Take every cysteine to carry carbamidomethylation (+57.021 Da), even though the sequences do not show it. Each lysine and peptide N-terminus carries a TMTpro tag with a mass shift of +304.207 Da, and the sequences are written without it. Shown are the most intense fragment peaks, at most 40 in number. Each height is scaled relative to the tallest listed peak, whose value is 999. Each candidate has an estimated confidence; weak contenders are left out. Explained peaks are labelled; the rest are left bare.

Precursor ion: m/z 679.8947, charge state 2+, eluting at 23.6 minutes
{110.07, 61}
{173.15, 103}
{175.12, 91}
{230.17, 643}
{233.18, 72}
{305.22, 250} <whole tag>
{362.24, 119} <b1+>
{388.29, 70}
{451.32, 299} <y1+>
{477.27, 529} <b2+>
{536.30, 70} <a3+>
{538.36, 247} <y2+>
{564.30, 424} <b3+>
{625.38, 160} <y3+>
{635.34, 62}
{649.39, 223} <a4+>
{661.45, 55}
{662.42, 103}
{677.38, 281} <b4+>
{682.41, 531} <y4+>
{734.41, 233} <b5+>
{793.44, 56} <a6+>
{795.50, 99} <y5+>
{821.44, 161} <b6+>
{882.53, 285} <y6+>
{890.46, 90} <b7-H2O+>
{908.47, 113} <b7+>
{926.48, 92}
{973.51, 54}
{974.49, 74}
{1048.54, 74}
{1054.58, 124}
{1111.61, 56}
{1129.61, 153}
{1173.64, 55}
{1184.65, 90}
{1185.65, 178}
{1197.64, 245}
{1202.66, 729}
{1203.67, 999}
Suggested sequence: GDSIGSSK - confident, 99%
Monoisotopic mass: 1357.7698 Da; Precursor error: +3.7 ppm; Share of listed intensity explained: 50%; Bonds covered: 7 of 7; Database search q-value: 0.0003; Organism: Mus musculus; Measured neutral mass: 1357.775 Da; Residues the ladder does not order: none

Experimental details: Sample origin: Mus musculus. Sample conditions: material: medial prefrontal cortex. The protease used was trypsin. Acquisition instrument: Orbitrap Fusion Lumos.